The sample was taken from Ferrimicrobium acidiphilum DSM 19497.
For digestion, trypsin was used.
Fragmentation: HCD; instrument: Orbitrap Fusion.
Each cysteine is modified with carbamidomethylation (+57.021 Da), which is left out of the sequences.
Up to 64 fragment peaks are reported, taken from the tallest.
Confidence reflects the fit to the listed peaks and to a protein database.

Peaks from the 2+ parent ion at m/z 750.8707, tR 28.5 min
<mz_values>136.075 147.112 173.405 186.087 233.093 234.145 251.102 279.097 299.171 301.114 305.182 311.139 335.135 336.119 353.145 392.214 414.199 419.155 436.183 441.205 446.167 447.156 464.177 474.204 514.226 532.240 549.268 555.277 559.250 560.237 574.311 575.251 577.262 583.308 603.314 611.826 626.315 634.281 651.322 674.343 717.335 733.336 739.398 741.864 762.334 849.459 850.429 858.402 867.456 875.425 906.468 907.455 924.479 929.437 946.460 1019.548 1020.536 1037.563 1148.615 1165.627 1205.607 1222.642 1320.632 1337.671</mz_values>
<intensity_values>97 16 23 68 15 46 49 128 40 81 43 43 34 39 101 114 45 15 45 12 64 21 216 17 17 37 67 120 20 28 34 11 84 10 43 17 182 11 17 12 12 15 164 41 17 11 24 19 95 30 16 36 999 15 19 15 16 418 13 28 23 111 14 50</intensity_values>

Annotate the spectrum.
m/z 136.075: imm(Y)
m/z 147.112: y1
m/z 186.087: internal GQ
m/z 234.145: y2
m/z 251.102: a2
m/z 279.097: b2
m/z 299.171: internal GQI
m/z 301.114: internal DGQ
m/z 305.182: y3
m/z 336.119: b3
m/z 392.214: y4
m/z 414.199: internal DGQI
m/z 436.183: a4
m/z 446.167: b4-H2O
m/z 464.177: b4
m/z 549.268: a5
m/z 555.277: y5
m/z 559.250: b5-H2O
m/z 560.237: b5-NH3
m/z 574.311: y11-H2O(2+)
m/z 577.262: b5
m/z 603.314: y12-NH3(2+)
m/z 611.826: y12(2+)
m/z 626.315: y6
m/z 634.281: b6
m/z 739.398: y7
m/z 741.864: prec-H2O(2+)
m/z 762.334: b7
m/z 850.429: y8-NH3
m/z 858.402: b8-NH3
m/z 867.456: y8
m/z 875.425: b8
m/z 906.468: y9-H2O
m/z 907.455: y9-NH3
m/z 924.479: y9
m/z 929.437: b9-NH3
m/z 946.460: b9
m/z 1019.548: y10-H2O
m/z 1020.536: y10-NH3
m/z 1037.563: y10
m/z 1165.627: y11
m/z 1205.607: y12-NH3
m/z 1222.642: y12
m/z 1320.632: y13-NH3
m/z 1337.671: y13

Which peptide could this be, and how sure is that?
YDGQIGQLAYSASK
Confidence in the match: very high

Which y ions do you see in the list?
y1, y2, y3, y4, y5, y6, y7, y8, y9, y10, y11, y12 and y13.